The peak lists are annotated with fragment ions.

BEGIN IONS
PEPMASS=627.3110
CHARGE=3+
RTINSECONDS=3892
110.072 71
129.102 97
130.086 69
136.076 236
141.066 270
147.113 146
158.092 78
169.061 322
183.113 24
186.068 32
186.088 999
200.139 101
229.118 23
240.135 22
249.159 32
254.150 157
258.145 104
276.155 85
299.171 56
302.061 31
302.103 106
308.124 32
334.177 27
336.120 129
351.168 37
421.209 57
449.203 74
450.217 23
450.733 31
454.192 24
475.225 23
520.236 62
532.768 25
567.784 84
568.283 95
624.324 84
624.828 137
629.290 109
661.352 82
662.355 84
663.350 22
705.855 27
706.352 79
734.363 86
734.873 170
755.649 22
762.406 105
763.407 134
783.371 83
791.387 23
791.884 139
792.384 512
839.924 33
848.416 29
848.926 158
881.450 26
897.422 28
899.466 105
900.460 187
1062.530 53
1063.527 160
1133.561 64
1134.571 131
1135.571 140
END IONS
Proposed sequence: no reliable match
Precursor neutral mass: 1878.911 Da

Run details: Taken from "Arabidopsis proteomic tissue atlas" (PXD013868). Species sampled: Arabidopsis thaliana. Experimental condition: strain: Columbia-0; genotype: wild type. Digested with trypsin. Instrument: Q Exactive HF, HCD.